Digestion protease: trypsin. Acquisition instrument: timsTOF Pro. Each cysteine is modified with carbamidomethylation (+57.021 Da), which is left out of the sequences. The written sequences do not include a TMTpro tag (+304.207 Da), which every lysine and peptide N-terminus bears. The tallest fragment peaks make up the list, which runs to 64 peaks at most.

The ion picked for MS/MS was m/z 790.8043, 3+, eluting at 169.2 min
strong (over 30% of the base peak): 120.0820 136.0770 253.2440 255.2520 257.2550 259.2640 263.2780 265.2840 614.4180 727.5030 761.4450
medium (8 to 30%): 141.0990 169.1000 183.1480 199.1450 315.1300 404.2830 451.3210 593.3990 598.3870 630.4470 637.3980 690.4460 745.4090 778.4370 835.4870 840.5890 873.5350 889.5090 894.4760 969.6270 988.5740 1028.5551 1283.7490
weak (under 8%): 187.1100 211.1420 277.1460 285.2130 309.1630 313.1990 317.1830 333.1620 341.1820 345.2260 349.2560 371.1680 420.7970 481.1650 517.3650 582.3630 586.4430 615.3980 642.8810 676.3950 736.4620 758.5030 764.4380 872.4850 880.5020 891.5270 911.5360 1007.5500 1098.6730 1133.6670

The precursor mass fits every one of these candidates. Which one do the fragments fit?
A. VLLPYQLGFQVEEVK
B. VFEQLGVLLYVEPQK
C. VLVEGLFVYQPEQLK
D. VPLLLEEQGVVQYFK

Answer: D

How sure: 0.99
Fragment matches: 451.32 -> y1, 598.39 -> y2, 761.45 -> y3, 889.51 -> y4, 988.57 -> y5, 404.28 -> b1, 614.42 -> b3, 727.50 -> b4, 840.59 -> b5, 969.63 -> b6, 1098.67 -> b7, 1283.75 -> b9, 872.49 -> y4-NH3, 315.13 -> int. EQG, 120.08 -> imm(F), 136.08 -> imm(Y)